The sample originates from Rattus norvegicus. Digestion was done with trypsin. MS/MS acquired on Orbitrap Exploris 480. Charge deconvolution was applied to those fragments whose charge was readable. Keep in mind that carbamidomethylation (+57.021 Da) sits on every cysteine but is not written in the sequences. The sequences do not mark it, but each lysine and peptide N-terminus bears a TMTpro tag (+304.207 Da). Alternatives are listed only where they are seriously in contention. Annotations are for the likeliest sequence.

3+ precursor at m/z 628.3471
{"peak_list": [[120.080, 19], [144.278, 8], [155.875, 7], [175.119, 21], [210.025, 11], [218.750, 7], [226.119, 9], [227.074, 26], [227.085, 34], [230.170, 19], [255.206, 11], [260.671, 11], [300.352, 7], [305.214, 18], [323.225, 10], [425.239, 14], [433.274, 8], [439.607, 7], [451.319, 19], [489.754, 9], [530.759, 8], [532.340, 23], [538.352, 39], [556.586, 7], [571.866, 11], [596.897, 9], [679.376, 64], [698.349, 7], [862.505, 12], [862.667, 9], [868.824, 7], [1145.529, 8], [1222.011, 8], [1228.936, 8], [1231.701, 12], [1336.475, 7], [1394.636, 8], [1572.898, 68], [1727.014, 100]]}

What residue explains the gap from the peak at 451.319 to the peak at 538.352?
Gap: 87.033 | Match: serine (S) | Residue mass: 87.032

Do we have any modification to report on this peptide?
Yes, the peptide bears oxidation on M3 and oxidation on M4.

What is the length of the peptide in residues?
It has 11 residues.

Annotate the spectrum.
y1+ +K 451.319 | y2+ +S 538.352 | b1+ +Q 433.274 | b2+ +V 532.340 | b3+ +M[Oxidation] 679.376 | y2-H2O++ 260.671 | imm(F) 120.080 | cleaved tag 305.214

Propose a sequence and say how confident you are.
QVM[Oxidation]M[Oxidation]FSATLSK - 0.99

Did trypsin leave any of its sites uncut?
There are none.

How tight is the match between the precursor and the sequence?
The error is +0.3 ppm, given a calculated m/z of 628.3469.